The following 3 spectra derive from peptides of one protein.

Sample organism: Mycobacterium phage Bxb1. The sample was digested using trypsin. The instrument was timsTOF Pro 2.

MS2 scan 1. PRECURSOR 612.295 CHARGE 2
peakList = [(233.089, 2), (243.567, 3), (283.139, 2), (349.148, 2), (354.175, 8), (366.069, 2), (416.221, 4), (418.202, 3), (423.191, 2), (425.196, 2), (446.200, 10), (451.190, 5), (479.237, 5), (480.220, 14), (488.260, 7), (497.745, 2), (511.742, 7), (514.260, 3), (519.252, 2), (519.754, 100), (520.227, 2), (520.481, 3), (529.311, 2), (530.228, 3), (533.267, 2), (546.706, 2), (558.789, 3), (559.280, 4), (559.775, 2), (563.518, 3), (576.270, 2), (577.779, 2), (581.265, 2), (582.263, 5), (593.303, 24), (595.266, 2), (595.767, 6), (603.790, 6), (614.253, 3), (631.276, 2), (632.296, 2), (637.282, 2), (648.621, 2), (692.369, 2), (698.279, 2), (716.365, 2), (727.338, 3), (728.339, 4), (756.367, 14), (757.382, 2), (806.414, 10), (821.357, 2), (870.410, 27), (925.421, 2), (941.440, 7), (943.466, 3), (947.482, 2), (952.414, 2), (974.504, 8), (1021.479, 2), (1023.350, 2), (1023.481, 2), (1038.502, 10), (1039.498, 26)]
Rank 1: ANPANYLGTM[Oxidation]R
Assignment confidence: very high, 99%
Peaks accounted for: 283.139 -> b3; 349.148 -> ANY internal; 354.175 -> b4; 416.221 -> y4-CH4SO; 446.200 -> PANY internal; 451.190 -> b5-NH3; 480.220 -> y4; 519.754 -> y9++; 559.280 -> PANYL internal; 576.270 -> y5-NH3; 593.303 -> y5; 614.253 -> b6-NH3; 631.276 -> b6; 692.369 -> y6-CH4SO; 727.338 -> b7-NH3; 756.367 -> y6; 806.414 -> y7-CH4SO; 870.410 -> y7; 941.440 -> y8; 974.504 -> y9-CH4SO; 1021.479 -> y9-NH3; 1038.502 -> y9

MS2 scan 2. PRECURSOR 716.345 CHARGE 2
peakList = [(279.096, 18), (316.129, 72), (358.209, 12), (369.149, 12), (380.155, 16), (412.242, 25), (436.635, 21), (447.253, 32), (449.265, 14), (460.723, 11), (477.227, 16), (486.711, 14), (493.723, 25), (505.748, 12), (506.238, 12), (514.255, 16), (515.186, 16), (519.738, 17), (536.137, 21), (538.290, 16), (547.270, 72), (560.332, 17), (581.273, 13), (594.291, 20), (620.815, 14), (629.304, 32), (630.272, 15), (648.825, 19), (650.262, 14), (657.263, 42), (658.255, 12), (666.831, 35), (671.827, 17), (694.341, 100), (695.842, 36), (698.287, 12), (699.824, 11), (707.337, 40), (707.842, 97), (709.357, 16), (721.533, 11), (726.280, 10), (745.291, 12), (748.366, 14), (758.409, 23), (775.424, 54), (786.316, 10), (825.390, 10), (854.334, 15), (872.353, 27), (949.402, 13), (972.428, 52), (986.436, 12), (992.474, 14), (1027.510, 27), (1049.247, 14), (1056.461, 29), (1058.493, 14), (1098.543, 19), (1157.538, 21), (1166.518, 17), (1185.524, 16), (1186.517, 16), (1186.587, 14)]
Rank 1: [Acetyl]-GFSADHSQIAQTK
Assignment confidence: very high, 99%
Peaks accounted for: 316.129 -> b3-H2O; 358.209 -> y3-H2O; 447.253 -> y4; 505.748 -> y9-NH3++; 514.255 -> y9++; 519.738 -> b10-H2O++; 560.332 -> y5; 657.263 -> b6; 666.831 -> y12++; 707.337 -> prec-H2O++; 707.842 -> prec-NH3++; 726.280 -> b7-H2O; 758.409 -> y7-NH3; 775.424 -> y7; 854.334 -> b8-H2O; 872.353 -> b8; 1027.510 -> y9; 1056.461 -> b10; 1098.543 -> y10; 1166.518 -> b11-H2O

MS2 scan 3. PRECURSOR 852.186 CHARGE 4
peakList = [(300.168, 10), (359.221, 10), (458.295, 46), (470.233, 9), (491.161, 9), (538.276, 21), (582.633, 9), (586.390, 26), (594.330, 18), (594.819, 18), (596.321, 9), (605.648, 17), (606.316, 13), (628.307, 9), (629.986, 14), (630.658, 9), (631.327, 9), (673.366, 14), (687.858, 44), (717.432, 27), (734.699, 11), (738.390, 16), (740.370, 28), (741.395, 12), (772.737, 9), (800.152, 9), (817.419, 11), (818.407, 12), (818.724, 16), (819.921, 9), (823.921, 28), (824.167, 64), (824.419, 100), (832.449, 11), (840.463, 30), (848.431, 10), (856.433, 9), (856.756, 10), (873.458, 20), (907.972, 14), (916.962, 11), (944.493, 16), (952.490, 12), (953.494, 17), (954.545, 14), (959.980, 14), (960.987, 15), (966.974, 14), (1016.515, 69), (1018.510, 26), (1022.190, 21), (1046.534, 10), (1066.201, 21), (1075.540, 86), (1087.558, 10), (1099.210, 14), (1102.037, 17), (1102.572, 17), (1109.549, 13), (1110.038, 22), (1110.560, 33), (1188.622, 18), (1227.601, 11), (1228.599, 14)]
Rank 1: IPMGATGIVIPHWTGDVSAQWIGEGDMKPITK
Assignment confidence: very high, 99%
Peaks accounted for: 300.168 -> WI internal; 359.221 -> y6++; 458.295 -> y4; 538.276 -> y10++; 586.390 -> y5; 594.330 -> b12++; 594.819 -> y11++; 628.307 -> b7; 687.858 -> y12++; 717.432 -> y6; 740.370 -> y20+++; 741.395 -> b8; 818.407 -> y22+++; 823.921 -> b16++; 832.449 -> y7; 840.463 -> b9; 873.458 -> b17++; 907.972 -> b18-H2O++; 916.962 -> b18++; 952.490 -> b19++; 1016.515 -> b20++; 1018.510 -> y9; 1022.190 -> y29+++; 1075.540 -> y10; 1109.549 -> b21++; 1110.038 -> y20++; 1188.622 -> y11

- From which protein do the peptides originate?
  Major capsid protein (14, Q9B0A7).

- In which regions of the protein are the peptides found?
  GFSADHSQIAQTK (2-14), IPMGATGIVIPHWTGDVSAQWIGEGDMKPITK (47-78), ANPANYLGTMR (104-114).

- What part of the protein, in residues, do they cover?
  The covered part amounts to 56 of 397 residues (14%).